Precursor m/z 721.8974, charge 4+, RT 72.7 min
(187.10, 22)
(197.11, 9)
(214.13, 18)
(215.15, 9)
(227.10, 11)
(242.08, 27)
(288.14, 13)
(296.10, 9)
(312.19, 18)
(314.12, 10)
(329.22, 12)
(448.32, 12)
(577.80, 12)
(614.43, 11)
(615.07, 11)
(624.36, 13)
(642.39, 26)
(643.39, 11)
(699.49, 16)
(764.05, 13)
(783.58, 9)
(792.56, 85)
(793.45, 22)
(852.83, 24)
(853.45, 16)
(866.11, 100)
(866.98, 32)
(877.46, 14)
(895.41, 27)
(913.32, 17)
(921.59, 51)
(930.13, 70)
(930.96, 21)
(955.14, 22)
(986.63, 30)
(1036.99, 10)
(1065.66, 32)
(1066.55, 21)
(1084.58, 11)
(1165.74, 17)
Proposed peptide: QLSPESLGTLQFGELSLGKEEKGPLVK
Probability correct: 0.99
Modified residues: none; Theoretical neutral mass: 2883.5593 Da; Explained intensity: 63%; Protein's organism: Mus musculus
Fragment assignments:
ion	m/z
a2	214.13
b2	242.08
b3	329.22
y16+++ or b11++	577.80
y6-NH3 or b6-H2O	624.36
b6	642.39
b6 13C	643.39
y13++	699.49
y14++	764.05
y15-H2O++	783.58
y15++	792.56
y24+++	852.83
y16++	866.11
b9-H2O	895.41
b9	913.32
y17++	930.13
y18++	986.63
y19++	1036.99
y20++	1065.66
y10	1084.58
y22++	1165.74

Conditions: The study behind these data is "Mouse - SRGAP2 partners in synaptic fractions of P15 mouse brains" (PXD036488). The sample is from Mus musculus. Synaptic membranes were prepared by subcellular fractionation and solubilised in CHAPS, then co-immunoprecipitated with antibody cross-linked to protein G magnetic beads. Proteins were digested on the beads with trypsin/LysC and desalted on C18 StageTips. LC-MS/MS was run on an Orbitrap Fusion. Sample details: strain: Swiss; material: brain synaptic membrane fraction; time: postnatal day 15; extract: co-immunoprecipitation, on-bead tryptic digest. Peptides were produced with trypsin as the protease. Fragmentation: HCD; instrument: Orbitrap Fusion. Fragment tolerance: 0.5 m/z.